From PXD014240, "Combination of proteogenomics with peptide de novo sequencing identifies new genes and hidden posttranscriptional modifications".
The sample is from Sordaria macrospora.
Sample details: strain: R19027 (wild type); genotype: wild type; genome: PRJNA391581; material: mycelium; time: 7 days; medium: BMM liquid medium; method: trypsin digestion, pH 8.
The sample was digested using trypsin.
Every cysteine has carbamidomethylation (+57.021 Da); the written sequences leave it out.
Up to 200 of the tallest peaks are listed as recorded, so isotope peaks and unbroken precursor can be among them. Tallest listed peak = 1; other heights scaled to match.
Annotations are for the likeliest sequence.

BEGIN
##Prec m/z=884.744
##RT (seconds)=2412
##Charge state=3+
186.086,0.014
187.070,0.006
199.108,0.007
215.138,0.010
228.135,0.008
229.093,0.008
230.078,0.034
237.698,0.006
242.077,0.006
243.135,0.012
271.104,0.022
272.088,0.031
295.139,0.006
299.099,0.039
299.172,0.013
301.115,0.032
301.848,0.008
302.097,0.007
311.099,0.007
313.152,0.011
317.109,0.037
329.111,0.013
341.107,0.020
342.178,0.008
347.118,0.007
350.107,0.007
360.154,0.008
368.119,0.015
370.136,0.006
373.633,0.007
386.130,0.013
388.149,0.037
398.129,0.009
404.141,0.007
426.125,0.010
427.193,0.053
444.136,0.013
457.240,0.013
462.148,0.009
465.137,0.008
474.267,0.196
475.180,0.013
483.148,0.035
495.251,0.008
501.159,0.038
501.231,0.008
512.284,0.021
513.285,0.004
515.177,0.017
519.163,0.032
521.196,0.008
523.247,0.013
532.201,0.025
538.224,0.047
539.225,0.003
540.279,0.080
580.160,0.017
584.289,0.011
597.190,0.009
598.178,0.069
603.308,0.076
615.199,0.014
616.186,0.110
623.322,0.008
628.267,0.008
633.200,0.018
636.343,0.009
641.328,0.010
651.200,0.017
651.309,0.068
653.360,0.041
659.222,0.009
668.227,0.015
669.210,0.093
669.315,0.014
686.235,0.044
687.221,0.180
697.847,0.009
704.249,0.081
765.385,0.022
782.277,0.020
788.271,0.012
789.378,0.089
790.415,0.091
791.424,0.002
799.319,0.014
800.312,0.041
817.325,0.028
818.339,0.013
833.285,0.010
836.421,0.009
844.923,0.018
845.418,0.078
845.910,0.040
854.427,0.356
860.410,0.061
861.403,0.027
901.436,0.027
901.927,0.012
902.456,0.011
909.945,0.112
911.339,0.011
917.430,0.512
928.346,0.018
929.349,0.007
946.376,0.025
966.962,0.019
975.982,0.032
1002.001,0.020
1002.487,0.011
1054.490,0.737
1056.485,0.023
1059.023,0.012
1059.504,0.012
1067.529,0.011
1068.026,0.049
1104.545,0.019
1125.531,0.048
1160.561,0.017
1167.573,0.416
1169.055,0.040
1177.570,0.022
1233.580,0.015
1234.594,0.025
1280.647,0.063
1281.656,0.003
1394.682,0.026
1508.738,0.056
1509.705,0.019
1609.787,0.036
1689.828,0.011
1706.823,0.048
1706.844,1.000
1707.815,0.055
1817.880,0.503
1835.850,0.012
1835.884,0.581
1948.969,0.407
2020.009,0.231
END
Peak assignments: 474.27 y4, 603.31 y5, 789.38 y7, 860.41 y8, 917.43 y9, 1054.49 y10, 1167.57 y11, 584.29 y11(2+), 1280.65 y12, 697.85 y13(2+), 1508.74 y14, 1609.79 y15, 1706.84 y16, 1835.88 y17, 1948.97 y18, 2020.01 y19, 1067.53 y20(2+), 230.08 b3, 317.11 b4, 404.14 b5, 519.16 b6, 704.25 b8, 817.33 b9, 946.38 b10, 457.24 y4-NH3, 1689.83 y16-NH3, 844.92 y16-H2O(2+), 845.42 y16-NH3(2+), 1817.88 y17-H2O, 1002.00 y19-NH3(2+), 1059.02 y20-NH3(2+), 299.10 b4-H2O, 386.13 b5-H2O, 501.16 b6-H2O, 615.20 b7-H2O, 616.19 b7-NH3, 686.24 b8-H2O, 687.22 b8-NH3, 799.32 b9-H2O, 800.31 b9-NH3, 186.09 int. NA, 187.07 int. GE, 199.11 int. PT, 215.14 int. IE-CO, 228.14 int. NI, 229.09 int. NN, 243.14 int. IE, 295.14 int. PTN-H2O, 299.17 int. NAI, 301.12 int. DNA, 313.15 int. PTN, 342.18 int. NNI, 347.12 int. DGSS, 388.15 int. SDNA, 427.19 int. PTNN, 540.28 int. PTNNI, 653.36 int. PTNNII, 1281.66 y12+i
Candidate peptides: {"GDGSSDNAIEPTNNIIHGAGEEPTTR": "firm, 99%"}
Chemical formula: C107H170N34O45; Theoretical neutral mass: 2651.2059 Da; Cleavages seen: 19 of 25; Protein match: Uncharacterized protein (SMACR_01240, A0A8S8ZG55); Position in protein: 59-84; Observed mass: 2651.210 Da; Cleavage: one end was not made by the enzyme